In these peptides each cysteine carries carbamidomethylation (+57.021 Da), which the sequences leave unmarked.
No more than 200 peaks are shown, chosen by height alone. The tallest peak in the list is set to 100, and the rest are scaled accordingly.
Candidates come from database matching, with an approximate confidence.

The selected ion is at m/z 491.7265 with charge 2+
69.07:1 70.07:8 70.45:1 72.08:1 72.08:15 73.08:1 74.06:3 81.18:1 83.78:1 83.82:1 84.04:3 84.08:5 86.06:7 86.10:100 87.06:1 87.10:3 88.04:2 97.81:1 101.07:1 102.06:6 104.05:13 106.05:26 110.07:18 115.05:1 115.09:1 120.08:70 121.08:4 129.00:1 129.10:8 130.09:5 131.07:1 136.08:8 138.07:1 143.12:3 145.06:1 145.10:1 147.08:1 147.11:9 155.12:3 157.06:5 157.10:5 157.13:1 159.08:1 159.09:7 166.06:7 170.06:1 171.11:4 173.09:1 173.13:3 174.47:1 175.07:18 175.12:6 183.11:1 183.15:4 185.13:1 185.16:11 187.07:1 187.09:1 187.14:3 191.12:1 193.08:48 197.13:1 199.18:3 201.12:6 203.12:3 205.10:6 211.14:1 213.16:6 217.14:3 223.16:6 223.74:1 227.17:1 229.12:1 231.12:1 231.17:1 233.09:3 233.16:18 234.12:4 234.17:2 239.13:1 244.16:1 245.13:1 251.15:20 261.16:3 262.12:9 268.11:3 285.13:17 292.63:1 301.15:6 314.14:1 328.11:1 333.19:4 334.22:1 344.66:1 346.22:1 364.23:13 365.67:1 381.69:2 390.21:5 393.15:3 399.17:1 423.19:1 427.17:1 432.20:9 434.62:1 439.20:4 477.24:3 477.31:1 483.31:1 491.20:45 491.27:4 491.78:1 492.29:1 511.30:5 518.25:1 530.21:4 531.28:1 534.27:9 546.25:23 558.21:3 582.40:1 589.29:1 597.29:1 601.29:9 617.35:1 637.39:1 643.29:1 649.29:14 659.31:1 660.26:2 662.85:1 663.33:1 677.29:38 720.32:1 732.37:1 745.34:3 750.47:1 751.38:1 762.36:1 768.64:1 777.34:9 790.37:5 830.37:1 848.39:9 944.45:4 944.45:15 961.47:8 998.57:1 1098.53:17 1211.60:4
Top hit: FHFNMISS
Chance of being right: 99%
Alternative assignments: -
Modifications: none | Formula: C45H63N11O12S | Matched intensity: 49% | Bond coverage: 6 of 7 | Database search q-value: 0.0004
Fragment assignments: 106.05 y1 +S; 193.08 y2 +S; 285.13 b2 +FH; 432.20 b3 +F; 546.25 b4 +N; 677.29 b5 +M; 790.37 b6 +I; 439.20 b7++ +S; 88.04 y1-H2O; 175.07 y2-H2O; 660.26 b5-NH3; 518.25 a4; 649.29 a5; 173.13 internal IS-CO; 183.11 internal IS-H2O; 201.12 internal IS; 217.14 internal MI-CO; 234.12 internal FN-CO; 245.13 internal MI; 262.12 internal FN; 86.10 immonium L/I; 87.06 immonium N; 104.05 immonium M; 110.07 immonium H; 120.08 immonium F; 87.10 immonium L/I 13C; 121.08 immonium F 13C

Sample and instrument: Sample: Arabidopsis thaliana. Sample details: strain: Col-0; material: root; treatment: biotin 150 µM, 1 h; extract: streptavidin pull-down of biotinylated proteins. Peptides were produced with trypsin as the protease. Instrument used: Q Exactive HF. Where isotope peaks gave a fragment's charge, it was converted to its singly charged m/z.